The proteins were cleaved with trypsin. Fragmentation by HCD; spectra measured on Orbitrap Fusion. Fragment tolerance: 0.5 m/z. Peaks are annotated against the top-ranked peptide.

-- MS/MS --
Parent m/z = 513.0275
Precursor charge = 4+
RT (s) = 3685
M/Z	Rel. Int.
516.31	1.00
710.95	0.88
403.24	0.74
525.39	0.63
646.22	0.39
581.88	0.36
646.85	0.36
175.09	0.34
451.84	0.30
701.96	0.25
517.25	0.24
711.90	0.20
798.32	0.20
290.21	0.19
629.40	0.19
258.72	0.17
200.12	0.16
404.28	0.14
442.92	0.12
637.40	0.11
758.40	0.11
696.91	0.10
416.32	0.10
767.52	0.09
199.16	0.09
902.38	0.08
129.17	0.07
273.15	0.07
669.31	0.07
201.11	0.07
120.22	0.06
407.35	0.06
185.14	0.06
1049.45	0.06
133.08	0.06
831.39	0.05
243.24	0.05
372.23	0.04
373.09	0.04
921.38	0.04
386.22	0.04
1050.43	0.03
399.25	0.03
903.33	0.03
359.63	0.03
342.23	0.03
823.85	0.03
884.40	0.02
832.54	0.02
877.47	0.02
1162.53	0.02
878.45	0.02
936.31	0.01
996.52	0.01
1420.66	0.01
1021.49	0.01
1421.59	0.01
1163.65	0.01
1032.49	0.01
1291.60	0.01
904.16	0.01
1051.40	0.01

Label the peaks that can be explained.
120.22 [immonium F], 175.09 [y1], 201.11 [b2], 258.72 [y4^2+], 273.15 [y2-17], 290.21 [y2], 359.63 [b6^2+], 386.22 [y3-17], 403.24 [y3], 404.28 [y3 13C], 416.32 [b7^2+], 442.92 [b8-18^2+], 451.84 [b8^2+], 516.31 [y4], 517.25 [y4 13C], 525.39 [b9^2+], 581.88 [b10^2+], 629.40 [y5], 637.40 [b11-18^2+], 646.22 [b11^2+], 701.96 [b12-18^2+], 710.95 [b12^2+], 758.40 [y6], 767.52 [b13^2+], 823.85 [b14^2+], 831.39 [b7], 832.54 [b7 13C], 884.40 [b8-18], 902.38 [b8], 903.33 [b8 13C], 1049.45 [b9], 1050.43 [b9 13C], 1162.53 [b10], 1163.65 [b10 13C], 1291.60 [b11], 1420.66 [b12], 1421.59 [b12 13C]

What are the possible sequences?
EASHRHLAFIEEILLDR
Certainty: firm
Alternative assignments: none

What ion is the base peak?
The peak at m/z 516.31 comes from y4, that is, the last 4 residues (LLDR), charge 1+.

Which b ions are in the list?
b2, b6, b7, b8, b9, b10, b11, b12, b13 and b14.

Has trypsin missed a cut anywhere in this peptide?
Missed sites: 1, after R5.

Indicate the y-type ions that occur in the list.
y1, y2, y3, y4, y5 and y6.